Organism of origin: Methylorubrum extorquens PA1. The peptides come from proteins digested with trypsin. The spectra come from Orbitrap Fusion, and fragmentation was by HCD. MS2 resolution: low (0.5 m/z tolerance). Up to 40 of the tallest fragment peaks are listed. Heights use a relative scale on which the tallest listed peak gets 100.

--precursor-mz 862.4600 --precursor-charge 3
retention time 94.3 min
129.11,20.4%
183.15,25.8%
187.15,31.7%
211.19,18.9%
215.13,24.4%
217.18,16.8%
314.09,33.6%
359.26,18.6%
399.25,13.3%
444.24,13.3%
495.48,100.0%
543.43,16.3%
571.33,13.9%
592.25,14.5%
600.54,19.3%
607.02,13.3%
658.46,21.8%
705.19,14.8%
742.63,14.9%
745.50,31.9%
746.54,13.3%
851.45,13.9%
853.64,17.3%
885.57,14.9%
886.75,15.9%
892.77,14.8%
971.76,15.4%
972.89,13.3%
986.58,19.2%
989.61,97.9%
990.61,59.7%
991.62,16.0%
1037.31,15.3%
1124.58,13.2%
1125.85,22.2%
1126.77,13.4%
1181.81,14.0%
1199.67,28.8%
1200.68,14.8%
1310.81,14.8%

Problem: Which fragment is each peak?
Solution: y3+ +ALR at 359.26, y5+ +LA at 543.43, y6+ +D at 658.46, y7+ +S at 745.50, y9+ +PF at 989.61, y9++ at 495.48, y11+ +PL at 1199.67, b9+ at 885.57, b10+ +T at 986.58, b15++ at 742.63, y11-H2O+ at 1181.81, y11++ or b6+ at 600.54, y7+ isotope at 746.54, y9+ isotope at 990.61, y11+ isotope at 1200.68

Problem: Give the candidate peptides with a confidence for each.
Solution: {"KPGVAFDAVTVGEDPLPFSDLAALR": "99%"}

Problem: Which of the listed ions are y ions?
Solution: y3, y5, y6, y7, y9 and y11.

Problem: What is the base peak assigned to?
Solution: Identity of m/z 495.48: y9++ - the last 9 residues (PFSDLAALR), charge 2+.

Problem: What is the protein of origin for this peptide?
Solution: DUF177 domain-containing protein (KEC54_11720, A0AAX3WMM1), residues 140 to 164 (not unique: other genes encoding it, 2).

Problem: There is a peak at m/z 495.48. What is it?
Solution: Peak m/z 495.48 -> y9++: the last 9 residues (PFSDLAALR), charge 2+.